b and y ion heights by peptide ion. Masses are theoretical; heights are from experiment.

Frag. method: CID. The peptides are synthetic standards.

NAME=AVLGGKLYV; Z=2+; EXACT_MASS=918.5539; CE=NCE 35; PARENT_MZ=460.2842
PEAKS
picco 171.113 int. 32 [b2]
picco 281.150 int. 5 [y2]
picco 284.197 int. 17 [b3]
picco 290.179 int. 1 [y5^2+]
picco 320.213 int. 1 [b7^2+]
picco 341.218 int. 7 [b4]
picco 375.231 int. 74 [y7^2+]
picco 394.234 int. 1 [y3]
picco 398.240 int. 1 [b5]
picco 401.745 int. 9 [b8^2+]
picco 424.766 int. 2 [y8^2+]
picco 522.329 int. 1 [y4]
picco 526.335 int. 1 [b6]
picco 579.350 int. 14 [y5]
picco 636.372 int. 54 [y6]
picco 639.419 int. 7 [b7]
picco 749.456 int. 100 [y7]
picco 802.482 int. 26 [b8]
picco 848.524 int. 1 [y8]

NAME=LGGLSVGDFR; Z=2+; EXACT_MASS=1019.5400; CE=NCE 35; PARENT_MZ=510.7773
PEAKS
picco 171.113 int. 6 [b2]
picco 175.119 int. 1 [y1]
picco 228.134 int. 20 [b3]
picco 297.156 int. 4 [y5^2+]
picco 322.187 int. 52 [y2]
picco 340.672 int. 1 [y6^2+]
picco 341.218 int. 19 [b4]
picco 397.214 int. 7 [y7^2+]
picco 425.725 int. 4 [y8^2+]
picco 428.250 int. 9 [b5]
picco 437.214 int. 7 [y3]
picco 454.235 int. 3 [y9^2+]
picco 494.236 int. 82 [y4]
picco 527.319 int. 17 [b6]
picco 584.340 int. 2 [b7]
picco 593.304 int. 40 [y5]
picco 680.336 int. 100 [y6]
picco 699.367 int. 24 [b8]
picco 793.420 int. 6 [y7]
picco 846.436 int. 1 [b9]
picco 850.442 int. 15 [y8]
picco 907.463 int. 11 [y9]

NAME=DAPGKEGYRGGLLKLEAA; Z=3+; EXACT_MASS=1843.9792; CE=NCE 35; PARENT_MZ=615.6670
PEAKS
picco 187.071 int. 4 [b2]
picco 235.124 int. 1 [b5^2+]
picco 266.160 int. 1 [y5^2+]
picco 284.124 int. 2 [b3]
picco 290.135 int. 1 [y3]
picco 322.703 int. 1 [y6^2+]
picco 328.156 int. 1 [b7^2+]
picco 341.146 int. 2 [b4]
picco 403.219 int. 3 [y4]
picco 409.688 int. 1 [b8^2+]
picco 436.266 int. 1 [y9^2+]
picco 469.241 int. 2 [b5]
picco 487.738 int. 5 [b9^2+]
picco 531.314 int. 4 [y5]
picco 595.848 int. 4 [y11^2+]
picco 598.283 int. 16 [b6]
picco 601.302 int. 8 [b12^2+]
picco 624.359 int. 9 [y12^2+]
picco 644.398 int. 5 [y6]
picco 655.305 int. 1 [b7]
picco 657.844 int. 20 [b13^2+]
picco 688.880 int. 44 [y13^2+]
picco 721.891 int. 28 [b14^2+]
picco 752.928 int. 19 [y14^2+]
picco 757.482 int. 13 [y7]
picco 778.433 int. 18 [b15^2+]
picco 781.438 int. 43 [y15^2+]
picco 814.503 int. 5 [y8]
picco 829.965 int. 100 [y16^2+]
picco 842.954 int. 14 [b16^2+]
picco 865.483 int. 1 [y17^2+]
picco 871.525 int. 4 [y9]
picco 878.473 int. 5 [b17^2+]
picco 974.469 int. 1 [b9]
picco 1027.626 int. 1 [y10]
picco 1031.490 int. 2 [b10]
picco 1088.512 int. 1 [b11]
picco 1201.596 int. 1 [b12]
picco 1247.711 int. 1 [y12]
picco 1314.680 int. 1 [b13]
picco 1376.753 int. 1 [y13]

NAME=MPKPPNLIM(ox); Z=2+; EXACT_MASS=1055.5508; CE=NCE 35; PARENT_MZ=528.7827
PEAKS
picco 166.053 int. 38 [y1]
picco 229.101 int. 8 [b2]
picco 276.154 int. 2 [b5^2+]
picco 279.137 int. 30 [y2]
picco 333.176 int. 3 [b6^2+]
picco 357.195 int. 24 [b3]
picco 389.718 int. 26 [b7^2+]
picco 392.221 int. 12 [y3]
picco 446.260 int. 34 [b8^2+]
picco 454.248 int. 21 [b4]
picco 463.262 int. 97 [y8^2+]
picco 506.264 int. 19 [y4]
picco 551.301 int. 3 [b5]
picco 603.317 int. 11 [y5]
picco 665.344 int. 14 [b6]
picco 700.370 int. 74 [y6]
picco 778.428 int. 47 [b7]
picco 828.465 int. 26 [y7]
picco 891.512 int. 100 [b8]
picco 925.518 int. 55 [y8]

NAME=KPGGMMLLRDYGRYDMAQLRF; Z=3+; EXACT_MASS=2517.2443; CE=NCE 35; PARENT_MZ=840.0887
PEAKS
picco 282.169 int. 1 [y4^2+]
picco 283.176 int. 1 [b3]
picco 322.187 int. 1 [y2]
picco 340.198 int. 1 [b4]
picco 358.185 int. 1 [b7^2+]
picco 383.207 int. 1 [y6^2+]
picco 435.271 int. 1 [y3]
picco 471.238 int. 1 [b5]
picco 522.253 int. 1 [y8^2+]
picco 550.291 int. 1 [b10^2+]
picco 563.330 int. 1 [y4]
picco 600.303 int. 2 [y9^2+]
picco 602.279 int. 1 [b6]
picco 628.814 int. 3 [y10^2+]
picco 634.367 int. 2 [y5]
picco 660.334 int. 1 [b12^2+]
picco 710.346 int. 100 [y11^2+]
picco 715.363 int. 2 [b7]
picco 738.384 int. 4 [b13^2+]
picco 765.408 int. 42 [y6]
picco 767.859 int. 8 [y12^2+]
picco 819.916 int. 6 [b14^2+]
picco 828.447 int. 22 [b8]
picco 845.910 int. 1 [y13^2+]
picco 877.429 int. 35 [b15^2+]
picco 880.435 int. 3 [y7]
picco 902.452 int. 1 [y14^2+]
picco 942.950 int. 2 [b16^2+]
picco 958.994 int. 1 [y15^2+]
picco 978.468 int. 2 [b17^2+]
picco 984.548 int. 3 [b9]
picco 1024.514 int. 1 [y16^2+]
picco 1042.497 int. 3 [b18^2+]
picco 1043.498 int. 6 [y8]
picco 1090.034 int. 1 [y17^2+]
picco 1099.039 int. 2 [b19^2+]
picco 1099.575 int. 43 [b10]
picco 1118.545 int. 3 [y18^2+]
picco 1147.056 int. 2 [y19^2+]
picco 1177.090 int. 2 [b20^2+]
picco 1195.582 int. 7 [y20^2+]
picco 1199.599 int. 1 [y9]
picco 1256.620 int. 1 [y10]
picco 1262.638 int. 1 [b11]
picco 1319.660 int. 1 [b12]
picco 1419.684 int. 1 [y11]
picco 1475.761 int. 1 [b13]
picco 1534.711 int. 1 [y12]
picco 1638.824 int. 1 [b14]
picco 1690.812 int. 1 [y13]
picco 1803.896 int. 1 [y14]

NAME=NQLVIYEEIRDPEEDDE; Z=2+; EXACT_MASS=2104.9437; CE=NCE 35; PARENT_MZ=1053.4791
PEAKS
picco 356.193 int. 14 [b3]
picco 378.114 int. 2 [y3]
picco 455.261 int. 14 [b4]
picco 502.694 int. 1 [y8^2+]
picco 507.157 int. 4 [y4]
picco 559.236 int. 1 [y9^2+]
picco 568.345 int. 10 [b5]
picco 636.200 int. 2 [y5]
picco 687.357 int. 1 [b11^2+]
picco 688.278 int. 1 [y11^2+]
picco 731.409 int. 6 [b6]
picco 733.252 int. 45 [y6]
picco 800.404 int. 5 [b13^2+]
picco 826.352 int. 3 [y13^2+]
picco 848.279 int. 68 [y7]
picco 860.451 int. 9 [b7]
picco 864.926 int. 16 [b14^2+]
picco 875.886 int. 2 [y14^2+]
picco 922.439 int. 16 [b15^2+]
picco 932.428 int. 4 [y15^2+]
picco 979.953 int. 11 [b16^2+]
picco 989.494 int. 29 [b8]
picco 996.458 int. 5 [y16^2+]
picco 1004.380 int. 66 [y8]
picco 1102.578 int. 24 [b9]
picco 1117.464 int. 23 [y9]
picco 1246.507 int. 22 [y10]
picco 1258.679 int. 100 [b10]
picco 1373.706 int. 69 [b11]
picco 1375.550 int. 24 [y11]
picco 1470.759 int. 3 [b12]
picco 1538.613 int. 39 [y12]
picco 1599.801 int. 11 [b13]
picco 1651.697 int. 33 [y13]
picco 1728.844 int. 4 [b14]
picco 1750.765 int. 9 [y14]
picco 1843.871 int. 1 [b15]
picco 1863.849 int. 5 [y15]
picco 1991.908 int. 1 [y16]